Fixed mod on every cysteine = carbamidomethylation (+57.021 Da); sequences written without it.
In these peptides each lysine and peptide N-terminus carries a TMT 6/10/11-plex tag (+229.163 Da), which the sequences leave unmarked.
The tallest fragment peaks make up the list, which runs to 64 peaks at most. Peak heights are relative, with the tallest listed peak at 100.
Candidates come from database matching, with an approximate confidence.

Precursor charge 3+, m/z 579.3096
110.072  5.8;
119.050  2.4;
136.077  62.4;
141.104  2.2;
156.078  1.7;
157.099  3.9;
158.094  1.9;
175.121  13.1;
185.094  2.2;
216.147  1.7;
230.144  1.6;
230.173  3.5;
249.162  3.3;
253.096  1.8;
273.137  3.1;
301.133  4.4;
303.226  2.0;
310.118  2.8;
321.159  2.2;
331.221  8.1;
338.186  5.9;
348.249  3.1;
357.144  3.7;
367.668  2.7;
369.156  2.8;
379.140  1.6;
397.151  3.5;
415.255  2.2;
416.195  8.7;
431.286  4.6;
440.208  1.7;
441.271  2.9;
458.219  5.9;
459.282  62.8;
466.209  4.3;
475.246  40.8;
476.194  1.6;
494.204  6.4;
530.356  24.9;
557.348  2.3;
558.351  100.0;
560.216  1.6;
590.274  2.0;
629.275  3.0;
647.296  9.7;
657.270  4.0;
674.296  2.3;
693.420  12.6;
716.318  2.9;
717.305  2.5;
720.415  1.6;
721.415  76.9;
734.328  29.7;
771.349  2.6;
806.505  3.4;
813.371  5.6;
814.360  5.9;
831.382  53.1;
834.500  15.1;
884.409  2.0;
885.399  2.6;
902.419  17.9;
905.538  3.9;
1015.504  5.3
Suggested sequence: TQVYIAPSGDHYR
Probability correct: 99%
Error: +10.2 ppm; Bonds covered: 12 of 12; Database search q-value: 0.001
Fragment matches: 110.07 imm. H | 136.08 imm. Y | 157.10 int(PS-28) | 158.09 y1-17 | 175.12 y1 | 185.09 int(PS) | 230.17 cleaved tag | 253.10 int(DH) | 273.14 int(HY-28) | 301.13 int(HY) | 303.23 a1 | 310.12 int(GDH) | 321.16 y2-17 | 331.22 b1 | 338.19 y2 | 357.14 int(PSGD) | 367.67 y6^2 | 397.15 int(SGDH) | 416.20 y7^2 | 431.29 a2 | 441.27 b2-18 | 458.22 y3-17 | 459.28 b2 | 475.25 y3 | 494.20 int(PSGDH) | 530.36 a3 | 558.35 b3 | 590.27 y4 | 647.30 y5 | 657.27 int(PSGDHY) | 693.42 a4 | 716.32 y6-18 | 717.31 y6-17 | 721.42 b4 | 734.33 y6 | 806.51 a5 | 813.37 y7-18 | 814.36 y7-17 | 831.38 y7 | 834.50 b5 | 884.41 y8-18 | 885.40 y8-17 | 902.42 y8 | 905.54 b6 | 1015.50 y9

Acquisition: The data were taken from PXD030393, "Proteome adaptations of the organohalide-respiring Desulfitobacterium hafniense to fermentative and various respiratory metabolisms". Material from Desulfitobacterium hafniense DCB-2 was analysed. Enzymatic digestion was performed using trypsin. Tandem mass spectra were obtained on Orbitrap Fusion Lumos by means of HCD fragmentation.